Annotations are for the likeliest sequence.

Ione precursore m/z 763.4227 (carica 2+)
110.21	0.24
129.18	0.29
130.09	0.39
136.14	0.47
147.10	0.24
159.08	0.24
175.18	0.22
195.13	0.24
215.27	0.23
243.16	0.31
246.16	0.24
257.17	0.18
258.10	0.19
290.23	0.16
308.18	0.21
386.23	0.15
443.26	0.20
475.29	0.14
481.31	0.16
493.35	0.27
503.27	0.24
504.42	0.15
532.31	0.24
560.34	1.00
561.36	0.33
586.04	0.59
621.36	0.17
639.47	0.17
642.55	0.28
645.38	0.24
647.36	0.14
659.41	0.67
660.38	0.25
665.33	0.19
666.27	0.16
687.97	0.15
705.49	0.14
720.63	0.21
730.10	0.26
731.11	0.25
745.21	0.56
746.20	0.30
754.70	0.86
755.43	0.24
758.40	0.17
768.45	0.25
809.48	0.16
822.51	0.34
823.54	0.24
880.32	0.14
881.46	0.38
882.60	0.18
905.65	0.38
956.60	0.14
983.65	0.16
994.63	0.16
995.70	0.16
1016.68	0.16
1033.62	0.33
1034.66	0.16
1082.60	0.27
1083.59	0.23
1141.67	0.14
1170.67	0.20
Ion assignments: 147.10 = y1 +K, 532.31 = y4 +EQQ, 645.38 = y5 +L, 758.40 = y6 +I, 905.65 = y7 +F, 1033.62 = y8 +Q, 1170.67 = y9 +H, 586.04 = y9²⁺, 642.55 = y10²⁺ +I, 243.16 = b2 +EI, 493.35 = b4 +IH, 621.36 = b5 +Q, 768.45 = b6 +F, 881.46 = b7 +I, 994.63 = b8 +L, 129.18 = y1-H2O, 130.09 = y1-NH3, 257.17 = y2-H2O, 386.23 = y3-NH3, 475.29 = b4-H2O, 215.27 = a2, 754.70 = prec-H2O²⁺, 110.21 = immonium H, 882.60 = b7 M+1, 1034.66 = y8 M+1
Peptide call: EIIHQFILEQQK (confidence 99%)
Modified residues: none
Formula: C70H112N18O20
Theoretical neutral mass: 1524.8300 Da
Precursor mass error: +0.5 ppm
Backbone bonds with an ion: 8 of 11
Measured neutral mass: 1524.831 Da
Residues whose order the peaks leave open: E1-I2, E9-Q11

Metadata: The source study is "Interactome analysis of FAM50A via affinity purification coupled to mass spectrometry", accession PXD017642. The sample was taken from Homo sapiens. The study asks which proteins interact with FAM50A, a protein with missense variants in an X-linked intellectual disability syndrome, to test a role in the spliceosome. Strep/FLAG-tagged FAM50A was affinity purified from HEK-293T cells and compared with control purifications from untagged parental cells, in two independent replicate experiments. Recorded for this sample: strain: HEK-293T/17; material: cells, whole-cell extract; extract: streptavidin affinity purification, on-bead tryptic digest. Proteolytic enzyme: trypsin. Acquired on Orbitrap Fusion with HCD. The fragment scans are low resolution (about ±0.5 m/z).